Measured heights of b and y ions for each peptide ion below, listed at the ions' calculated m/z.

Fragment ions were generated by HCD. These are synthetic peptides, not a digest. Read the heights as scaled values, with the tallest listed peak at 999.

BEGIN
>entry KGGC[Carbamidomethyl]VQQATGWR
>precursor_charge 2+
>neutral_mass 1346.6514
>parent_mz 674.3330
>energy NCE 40
1219.564  869 y11
1162.542  203 y10
1105.521  203 y9
945.490  259 y8
846.422  537 y7
829.398  185 b8
718.363  351 y6
630.303  74 b6
590.305  351 y5
519.267  259 y4
502.244  130 b5
418.220  203 y3
403.176  74 b4
361.198  55 y2
243.145  74 b3
186.124  55 b2
175.119  999 y1
END

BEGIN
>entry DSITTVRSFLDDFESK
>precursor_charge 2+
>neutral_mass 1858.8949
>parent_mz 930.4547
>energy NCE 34
1713.797  68 b15
1626.765  356 b14
1544.759  82 y13
1497.722  150 b13
1443.711  96 y12
1350.654  999 b12
1342.664  41 y11
1243.595  68 y10
1235.627  506 b11
1120.600  178 b10
1087.494  68 y9
1007.516  96 b9
1000.462  27 y8
872.941  178 y15++
860.447  55 b8
853.394  27 y7
829.425  41 y14++
773.415  123 b7
772.883  55 y13++
740.310  96 y6
722.359  27 y12++
625.283  205 y5
510.256  287 y4
417.198  68 b4
363.187  150 y3
316.150  55 b3
234.145  972 y2
203.066  96 b2
147.113  246 y1
END

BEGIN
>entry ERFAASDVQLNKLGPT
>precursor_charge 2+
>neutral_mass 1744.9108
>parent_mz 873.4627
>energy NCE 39
1529.807  10 b14
1359.702  60 b12
1231.607  130 b11
1117.564  70 b10
1004.480  330 b9
876.421  200 b8
777.353  999 b7
765.407  20 b14++
736.896  70 b13++
662.326  40 b6
575.294  60 b5
559.285  20 b10++
515.319  40 y5
504.257  40 b4
502.743  10 b9++
438.714  20 b8++
433.219  20 b3
387.224  10 y4
286.151  90 b2
274.140  90 y3
217.118  340 y2
120.066  10 y1
END

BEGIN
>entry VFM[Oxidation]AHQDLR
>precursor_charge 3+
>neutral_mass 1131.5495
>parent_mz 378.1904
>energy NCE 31
886.420  20 y7
739.385  879 y6
668.347  689 y5
531.289  939 y4
517.248  180 y8++
443.714  250 y7++
403.230  250 y3
370.196  370 y6++
334.677  939 y5++
288.203  999 y2
247.144  20 b2
175.119  470 y1
END

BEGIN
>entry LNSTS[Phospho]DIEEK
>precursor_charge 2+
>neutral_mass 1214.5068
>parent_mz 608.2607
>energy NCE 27
1102.430  300 y9
988.387  999 y8
901.355  130 y7
800.307  240 y6
633.309  130 y5
551.719  100 y9++
518.282  120 y4
494.697  70 y8++
405.198  230 y3
315.166  110 b3
276.155  260 y2
228.134  839 b2
147.113  180 y1
END

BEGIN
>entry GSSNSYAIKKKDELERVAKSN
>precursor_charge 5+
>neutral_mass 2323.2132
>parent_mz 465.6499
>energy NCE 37
1416.781  71 y12
1288.686  285 y11
1160.591  357 y10
1045.564  214 y9
916.521  178 y8
865.002  214 y15++
829.483  107 y14++
803.437  214 y7
772.941  714 y13++
708.894  999 y12++
698.383  107 y18+++
674.394  178 y6
660.369  357 y17+++
644.846  714 y11++
631.358  357 y16+++
580.799  321 y10++
577.004  714 y15+++
553.325  392 y14+++
523.285  321 y9++
518.293  71 y5
515.630  678 y13+++
472.932  178 y12+++
458.764  178 y8++
419.225  214 y4
348.188  285 y3
337.701  143 y6++
220.093  392 y2
145.061  785 b2
133.061  749 y1
END

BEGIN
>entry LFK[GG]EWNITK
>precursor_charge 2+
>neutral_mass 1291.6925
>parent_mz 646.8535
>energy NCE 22
1179.616  60 y8
1146.594  160 b8
1045.547  250 b7
1032.547  799 y7
932.462  90 b6
818.420  130 b5
790.409  669 y6
661.367  310 y5
632.340  170 b4
590.311  749 y8++
573.801  20 b8++
516.777  999 y7++
503.298  460 b3
475.287  160 y4
361.245  90 y3
261.160  270 b2
248.160  330 y2
147.113  160 y1
END

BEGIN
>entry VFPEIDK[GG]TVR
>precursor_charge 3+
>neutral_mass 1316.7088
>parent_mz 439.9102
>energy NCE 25
974.527  50 y7
845.484  110 y6
732.400  60 y5
617.373  30 y4
609.828  70 y9++
536.293  999 y8++
375.235  30 y3
274.187  10 y2
247.144  100 b2
175.119  20 y1
END

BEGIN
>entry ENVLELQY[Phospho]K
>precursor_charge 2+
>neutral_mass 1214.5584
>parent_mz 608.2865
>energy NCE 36
972.480  120 y7
873.412  549 y6
760.328  370 y5
631.285  679 y4
518.201  260 y3
456.245  10 b4
390.142  999 y2
343.161  190 b3
244.093  839 b2
147.113  180 y1
END